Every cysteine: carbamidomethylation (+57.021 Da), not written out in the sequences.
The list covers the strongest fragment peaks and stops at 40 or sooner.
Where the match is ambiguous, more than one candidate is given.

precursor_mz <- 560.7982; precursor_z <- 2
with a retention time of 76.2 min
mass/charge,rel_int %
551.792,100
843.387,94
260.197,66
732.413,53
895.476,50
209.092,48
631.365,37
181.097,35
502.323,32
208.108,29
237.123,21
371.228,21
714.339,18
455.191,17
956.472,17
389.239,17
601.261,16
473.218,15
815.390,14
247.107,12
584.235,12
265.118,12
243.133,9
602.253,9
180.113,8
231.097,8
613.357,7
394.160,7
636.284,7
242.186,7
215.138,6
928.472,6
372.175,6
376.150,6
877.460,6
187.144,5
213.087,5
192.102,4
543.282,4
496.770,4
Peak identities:
y2 260.20
y3 389.24
y4 502.32
y5 631.37
y6 732.41
y7 895.48
y8^2 496.77
y2-18 242.19
y3-18 371.23
y5-18 613.36
y7-18 877.46
b2-18 208.11
b2-17 209.09
b5-18 601.26
b6-18 714.34
b7-18 843.39
b8-18 956.47
precursor-18^2 551.79
internal TE-18 213.09
internal EI-28 215.14
internal TE 231.10
internal YT-28 237.12
internal EI 243.13
internal YT-18 247.11
internal YT 265.12
internal EIE 372.18
internal YTE-18 376.15
internal YTE 394.16
What it could be:
* QPYTEIEIK: 99%
PTMs: none; Formula: C51H81N11O17; Calculated monoisotopic mass: 1119.5812 Da; Mass error: +0.6 ppm; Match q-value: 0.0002; From protein: Large ribosomal subunit protein bL21 (rplU, O67560); Location: 86-94

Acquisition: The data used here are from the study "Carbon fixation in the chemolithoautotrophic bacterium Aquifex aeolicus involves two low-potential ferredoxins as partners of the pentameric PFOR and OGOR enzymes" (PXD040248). Species of origin: Aquifex aeolicus. Protease used: trypsin. Acquisition details: instrument Q Exactive, fragmentation HCD.